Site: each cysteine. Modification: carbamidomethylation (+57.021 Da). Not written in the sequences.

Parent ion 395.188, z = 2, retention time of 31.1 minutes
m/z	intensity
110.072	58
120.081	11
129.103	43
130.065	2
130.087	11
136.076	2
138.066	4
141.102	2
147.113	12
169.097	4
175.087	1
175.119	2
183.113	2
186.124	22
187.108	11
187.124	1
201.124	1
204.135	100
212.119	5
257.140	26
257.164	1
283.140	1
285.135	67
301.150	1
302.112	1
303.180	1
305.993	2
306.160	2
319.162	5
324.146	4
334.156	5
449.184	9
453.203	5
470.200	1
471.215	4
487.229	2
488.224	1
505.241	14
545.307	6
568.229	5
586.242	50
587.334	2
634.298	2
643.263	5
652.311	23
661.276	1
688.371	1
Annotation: y2 = 204.135, b2 = 285.135, imm(H) = 110.072, b4 = 586.242, y1-H2O = 129.103, a2 = 257.140, y5 = 652.311, y2-H2O = 186.124, y4 = 505.241, y1 = 147.113, y2-NH3 = 187.108, imm(F) = 120.081, y1-NH3 = 130.087, internal FWD = 449.184, y3 = 319.162, b4-H2O = 568.229, b5 = 643.263, internal FW = 334.156, b3-H2O = 453.203, b3 = 471.215, internal FW-CO = 306.160, y5-H2O = 634.298, y4-H2O = 487.229, y3-H2O = 301.150, internal WD = 302.112
ID: HFWDGK 99%
Cleavages seen: 5 of 5
Precursor neutral mass: 788.361 Da
Order not fixed by the main ion series: none

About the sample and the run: The sample is from Homo sapiens. The method of fragmentation was HCD.